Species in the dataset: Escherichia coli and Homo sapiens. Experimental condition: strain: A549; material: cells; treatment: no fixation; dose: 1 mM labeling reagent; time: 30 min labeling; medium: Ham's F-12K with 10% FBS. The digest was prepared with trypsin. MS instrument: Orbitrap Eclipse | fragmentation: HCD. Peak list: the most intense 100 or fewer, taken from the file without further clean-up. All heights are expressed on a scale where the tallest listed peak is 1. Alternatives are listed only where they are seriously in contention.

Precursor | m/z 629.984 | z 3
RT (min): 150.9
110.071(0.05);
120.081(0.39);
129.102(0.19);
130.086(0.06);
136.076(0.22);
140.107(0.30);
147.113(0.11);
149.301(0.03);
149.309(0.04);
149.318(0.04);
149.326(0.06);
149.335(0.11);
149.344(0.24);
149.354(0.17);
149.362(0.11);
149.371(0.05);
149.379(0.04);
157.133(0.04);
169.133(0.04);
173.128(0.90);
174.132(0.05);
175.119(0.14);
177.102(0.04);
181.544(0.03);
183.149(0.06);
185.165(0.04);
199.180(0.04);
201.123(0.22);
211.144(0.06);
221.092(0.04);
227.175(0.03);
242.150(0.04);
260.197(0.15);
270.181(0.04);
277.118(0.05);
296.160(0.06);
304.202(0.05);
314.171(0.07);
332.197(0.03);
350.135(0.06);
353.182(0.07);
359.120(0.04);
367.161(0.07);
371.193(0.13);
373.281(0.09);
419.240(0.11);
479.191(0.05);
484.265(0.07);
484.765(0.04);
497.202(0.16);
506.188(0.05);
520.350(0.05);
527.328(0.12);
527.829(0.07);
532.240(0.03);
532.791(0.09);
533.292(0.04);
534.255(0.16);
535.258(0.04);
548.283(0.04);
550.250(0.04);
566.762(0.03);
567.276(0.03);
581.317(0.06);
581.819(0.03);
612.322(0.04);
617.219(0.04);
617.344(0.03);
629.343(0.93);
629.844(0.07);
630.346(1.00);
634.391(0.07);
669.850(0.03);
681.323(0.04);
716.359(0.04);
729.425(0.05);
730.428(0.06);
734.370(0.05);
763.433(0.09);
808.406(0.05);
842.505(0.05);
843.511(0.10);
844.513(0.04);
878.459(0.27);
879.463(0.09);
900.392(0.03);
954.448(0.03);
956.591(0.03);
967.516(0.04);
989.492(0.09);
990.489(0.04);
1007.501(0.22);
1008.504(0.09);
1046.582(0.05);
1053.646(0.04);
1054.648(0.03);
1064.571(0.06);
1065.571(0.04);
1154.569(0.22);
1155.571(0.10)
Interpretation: SIYGEK[+56.0262]FEDENFILK, probability 90%
Molecular formula: C88H130N18O28
Intensity explained: 46%
Bonds covered: 11 of 14
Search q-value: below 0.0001
Source protein: Peptidyl-prolyl cis-trans isomerase A (PPIA, P62937)
Position in protein: 77-91
Species: Homo sapiens
Order not fixed by the main ion series: S1-I2, Y3-E5
Assigned peaks: [(120.081, "immonium F"), (129.102, "y1-H2O"), (130.086, "y1-NH3"), (136.076, "immonium Y"), (147.113, "y1"), (173.128, "a2"), (174.132, "a2 M+1"), (199.180, "internal-IL-CO"), (201.123, "b2"), (221.092, "internal-YG"), (227.175, "internal-IL"), (260.197, "y2"), (277.118, "internal-FE"), (296.160, "internal-EK[+56.0262]-H2O"), (304.202, "internal-K[+56.0262]F-CO"), (314.171, "internal-EK[+56.0262]"), (332.197, "internal-K[+56.0262]F"), (350.135, "internal-YGE"), (353.182, "internal-GEK[+56.0262]-H2O"), (359.120, "internal-DEN"), (371.193, "internal-GEK[+56.0262]"), (373.281, "y3"), (506.188, "internal-DENF"), (520.350, "y4"), (532.240, "b5-H2O"), (534.255, "internal-YGEK[+56.0262]"), (535.258, "internal-YGEK[+56.0262] M+1"), (550.250, "b5"), (634.391, "y5"), (669.850, "y10²⁺"), (716.359, "b6-H2O"), (734.370, "b6"), (763.433, "y6"), (878.459, "y7"), (879.463, "y7 M+1"), (989.492, "y8-H2O"), (990.489, "y8-H2O M+1"), (1007.501, "y8"), (1008.504, "y8 M+1"), (1154.569, "y9"), (1155.571, "y9 M+1")]